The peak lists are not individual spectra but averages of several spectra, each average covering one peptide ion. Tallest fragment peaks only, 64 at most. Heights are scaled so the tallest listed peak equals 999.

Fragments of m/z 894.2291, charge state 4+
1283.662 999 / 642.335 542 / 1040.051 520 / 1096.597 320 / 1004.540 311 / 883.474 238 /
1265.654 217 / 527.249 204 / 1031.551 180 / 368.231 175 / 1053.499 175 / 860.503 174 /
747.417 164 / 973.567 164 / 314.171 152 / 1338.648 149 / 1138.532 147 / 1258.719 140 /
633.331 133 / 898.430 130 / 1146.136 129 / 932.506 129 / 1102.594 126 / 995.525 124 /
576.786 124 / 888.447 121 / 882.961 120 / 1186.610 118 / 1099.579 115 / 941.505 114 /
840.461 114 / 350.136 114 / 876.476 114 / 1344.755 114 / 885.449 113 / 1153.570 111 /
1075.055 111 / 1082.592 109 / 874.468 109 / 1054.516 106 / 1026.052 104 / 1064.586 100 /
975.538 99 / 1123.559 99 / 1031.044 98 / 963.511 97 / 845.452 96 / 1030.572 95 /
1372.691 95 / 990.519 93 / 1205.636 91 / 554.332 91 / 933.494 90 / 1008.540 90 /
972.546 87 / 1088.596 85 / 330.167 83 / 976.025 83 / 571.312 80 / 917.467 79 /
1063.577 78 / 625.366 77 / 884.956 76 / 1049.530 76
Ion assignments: b(3) = 314.171, y(3) = 368.231, y(5) = 554.332, y(6) = 625.366, y(13)-H2O^2 = 633.331, y(8) = 840.461, b(17)-NH3^2 = 874.468, b(17)^2 = 882.961, b(17)^2 isotope = 883.474, b(18)^2 = 932.506, y(9) = 941.505, b(19)^2 = 976.025, b(20)-H2O^2 = 995.525, b(20)^2 = 1004.540, b(21)-H2O^2 = 1031.044, b(21)-NH3^2 = 1031.551, b(21)^2 = 1040.051, b(22)^2 = 1096.597, y(11) = 1099.579, b(23)^2 = 1146.136, y(12) = 1186.610, y(13)-H2O = 1265.654, y(13) = 1283.662
Call: ELALQSGLAHKGDVVVM[Oxidation]VSGALVPSGTTNTASVHVL
Confidence: 0.98
Modifications: oxidation on M17
Elemental formula: C155H261N43O51S
Share of listed intensity explained: 48%
Protein match: Pyruvate kinase I (pykF, P0AD61)
Organism: Escherichia coli

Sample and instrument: The biological source of the sample is Escherichia coli. Method used for fragmentation: HCD.